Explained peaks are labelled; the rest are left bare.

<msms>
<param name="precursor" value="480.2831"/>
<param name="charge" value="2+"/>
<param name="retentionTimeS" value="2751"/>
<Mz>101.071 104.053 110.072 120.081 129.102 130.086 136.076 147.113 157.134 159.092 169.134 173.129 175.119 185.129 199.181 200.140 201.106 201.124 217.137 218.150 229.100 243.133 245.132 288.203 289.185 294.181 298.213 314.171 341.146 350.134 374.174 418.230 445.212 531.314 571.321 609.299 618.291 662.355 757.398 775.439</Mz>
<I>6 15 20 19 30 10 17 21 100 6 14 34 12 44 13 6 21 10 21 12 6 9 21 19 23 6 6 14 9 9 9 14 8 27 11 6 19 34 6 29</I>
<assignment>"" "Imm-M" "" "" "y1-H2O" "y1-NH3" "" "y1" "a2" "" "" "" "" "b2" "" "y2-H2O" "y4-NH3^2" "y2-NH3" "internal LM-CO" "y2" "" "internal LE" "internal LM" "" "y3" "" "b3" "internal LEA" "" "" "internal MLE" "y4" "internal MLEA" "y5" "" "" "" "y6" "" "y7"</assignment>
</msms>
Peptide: ALLMLEAAK
Confidence: firm
Not ruled out: none
Mods: none
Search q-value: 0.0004
Source protein: Replication factor C subunit 3 (RfC38, Q7KLW6)
Taxon: Drosophila melanogaster
Residues the ladder does not order: A1-L2

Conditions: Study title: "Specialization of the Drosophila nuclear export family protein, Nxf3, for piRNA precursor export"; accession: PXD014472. Origin (species): Drosophila melanogaster. Proteins were subjected to digestion with trypsin. The mass spectrometer used was Q Exactive HF, with HCD as the fragmentation method.